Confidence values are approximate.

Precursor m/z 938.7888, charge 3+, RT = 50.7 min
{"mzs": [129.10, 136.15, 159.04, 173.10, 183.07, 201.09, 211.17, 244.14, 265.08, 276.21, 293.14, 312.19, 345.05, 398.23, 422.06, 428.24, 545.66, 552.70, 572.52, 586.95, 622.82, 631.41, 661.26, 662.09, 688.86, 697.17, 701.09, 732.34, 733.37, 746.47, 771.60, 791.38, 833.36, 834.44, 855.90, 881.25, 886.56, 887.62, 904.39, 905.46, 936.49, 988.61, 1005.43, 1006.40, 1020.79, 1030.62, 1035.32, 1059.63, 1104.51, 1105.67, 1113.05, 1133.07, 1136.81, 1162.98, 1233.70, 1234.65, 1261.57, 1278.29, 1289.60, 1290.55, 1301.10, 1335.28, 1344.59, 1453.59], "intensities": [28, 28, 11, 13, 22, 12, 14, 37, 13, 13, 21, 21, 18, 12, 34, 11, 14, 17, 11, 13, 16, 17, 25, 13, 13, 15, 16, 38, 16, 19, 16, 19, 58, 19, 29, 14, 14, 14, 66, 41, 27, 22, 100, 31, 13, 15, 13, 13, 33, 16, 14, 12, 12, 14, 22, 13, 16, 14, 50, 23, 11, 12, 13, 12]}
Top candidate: ANSFQQVRSDGVYEEVTATASQTTPK
Estimated probability: 90%
PTMs: none | Molecular formula: C119H188N34O45 | Monoisotopic mass: 2813.3468 Da | Error: -0.8 ppm | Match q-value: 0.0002 | From protein: High affinity immunoglobulin gamma Fc receptor I (Fcgr1, P26151) | Protein positions: 345-370 | Organism: Mus musculus | Precursor neutral mass: 2813.345 Da | Order not shown by the fragments: A1-V7, R8-V12, Y13-E14, S21-T23, P25-K26
Identified fragments: 129.10 (y1-H2O+); 136.15 (Y immonium); 173.10 (y3++); 244.14 (y2+); 345.05 (y3+); 428.24 (y4-H2O+); 552.70 (y11++); 661.26 (y6+); 662.09 (y6+ isotope); 732.34 (y7+); 733.37 (y7+ isotope); 791.38 (b14++); 833.36 (y8+); 834.44 (y8+ isotope); 855.90 (b15++); 904.39 (y9+); 1005.43 (y10+); 1006.40 (y10+ isotope); 1020.79 (y19++); 1104.51 (y11+); 1105.67 (y11+ isotope); 1233.70 (y12+); 1234.65 (y12+ isotope); 1261.57 (a12+); 1289.60 (b12+); 1290.55 (b12+ isotope); 1344.59 (y13-H2O+)

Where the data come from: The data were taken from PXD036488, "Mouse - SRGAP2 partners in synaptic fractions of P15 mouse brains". Source species: Mus musculus. Experimental condition: strain: Swiss; material: brain synaptic membrane fraction; time: postnatal day 15; extract: co-immunoprecipitation, on-bead tryptic digest. The protease used was trypsin. These are HCD spectra acquired on Orbitrap Fusion. Fragment m/z values are accurate only to about 0.5.